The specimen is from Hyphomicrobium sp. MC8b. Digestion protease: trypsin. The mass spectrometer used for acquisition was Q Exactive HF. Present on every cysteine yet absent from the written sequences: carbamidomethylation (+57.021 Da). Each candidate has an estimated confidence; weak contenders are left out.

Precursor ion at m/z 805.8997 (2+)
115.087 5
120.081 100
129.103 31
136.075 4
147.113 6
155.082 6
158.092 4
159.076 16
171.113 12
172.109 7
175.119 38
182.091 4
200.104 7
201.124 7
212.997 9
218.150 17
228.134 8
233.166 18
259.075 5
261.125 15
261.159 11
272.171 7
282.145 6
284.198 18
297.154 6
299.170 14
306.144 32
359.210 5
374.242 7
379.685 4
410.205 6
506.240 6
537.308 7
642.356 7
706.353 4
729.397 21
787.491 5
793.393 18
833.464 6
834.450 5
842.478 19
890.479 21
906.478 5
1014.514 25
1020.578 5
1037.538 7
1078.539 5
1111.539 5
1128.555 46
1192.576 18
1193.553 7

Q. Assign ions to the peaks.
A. 175.119 -> y1 +R, 272.171 -> y2 +P, 359.210 -> y3 +S, 506.240 -> y4 +M(+15.99), 706.353 -> y6 +TV, 793.393 -> y7 +S, 906.478 -> y8 +L, 1078.539 -> y10 +GD, 1192.576 -> y11 +N, 159.076 -> b2 +SA, 306.144 -> b3 +F, 158.092 -> y1-17, 642.356 -> y6-64, 842.478 -> y8-64, 120.081 -> Imm-F

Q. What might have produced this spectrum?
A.
  SAFINGDLSTVM(+15.99)SPR | 98%
Probable co-eluting peptide: QAVQM(+15.99)FGPAQYGVAK (2+), giving 147.113 -> y1, 200.104 -> b2, 218.150 -> y2, 299.170 -> b3, 374.242 -> y4, 537.308 -> y5, 890.479 -> y9, 1037.538 -> y10